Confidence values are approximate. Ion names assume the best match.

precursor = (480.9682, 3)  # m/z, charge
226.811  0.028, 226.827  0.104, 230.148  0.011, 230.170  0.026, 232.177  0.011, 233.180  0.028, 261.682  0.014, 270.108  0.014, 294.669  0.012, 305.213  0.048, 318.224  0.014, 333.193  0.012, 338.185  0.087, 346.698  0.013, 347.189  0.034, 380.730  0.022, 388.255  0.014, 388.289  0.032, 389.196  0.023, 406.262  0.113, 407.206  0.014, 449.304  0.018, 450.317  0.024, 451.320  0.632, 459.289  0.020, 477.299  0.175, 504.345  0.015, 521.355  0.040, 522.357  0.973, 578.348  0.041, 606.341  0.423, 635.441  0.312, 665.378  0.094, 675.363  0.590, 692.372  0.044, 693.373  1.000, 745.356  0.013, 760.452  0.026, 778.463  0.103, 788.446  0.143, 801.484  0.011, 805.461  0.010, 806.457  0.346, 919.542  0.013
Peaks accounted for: y2^2 261.68; whole tag 305.21; y3^2 318.22; b1 406.26; a2 449.30; y1 451.32; b2-H2O 459.29; b2 477.30; y2-H2O 504.35; y2 522.36; a3 578.35; b3 606.34; y3 635.44; a4 665.38; b4-H2O 675.36; b4 693.37; a5 778.46; b5-H2O 788.45; b5 806.46; b6 919.54
Best candidate: (tmtpro)-TAESILAK(tmtpro)
Est. probability: 99%
Other possibilities: -
Mods: a TMTpro tag on the N-terminus and a TMTpro tag on K8 | Formula: C52[13C]14H115N11[15N]4O19 | Calculated monoisotopic mass: 1439.8845 Da | Mass error: -1.2 ppm | Intensity explained: 89% | Neutral mass: 1439.883 Da

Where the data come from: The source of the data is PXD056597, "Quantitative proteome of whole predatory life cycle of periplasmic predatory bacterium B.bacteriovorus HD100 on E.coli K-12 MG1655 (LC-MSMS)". The specimen is from Bdellovibrio bacteriovorus HD100. Recorded for this sample: strain: HD100 and K-12 MG1655; material: cell pellet; genotype: wild type; medium: Ca/HEPES buffer. Digested with trypsin. The peptides were measured on Orbitrap Fusion Lumos.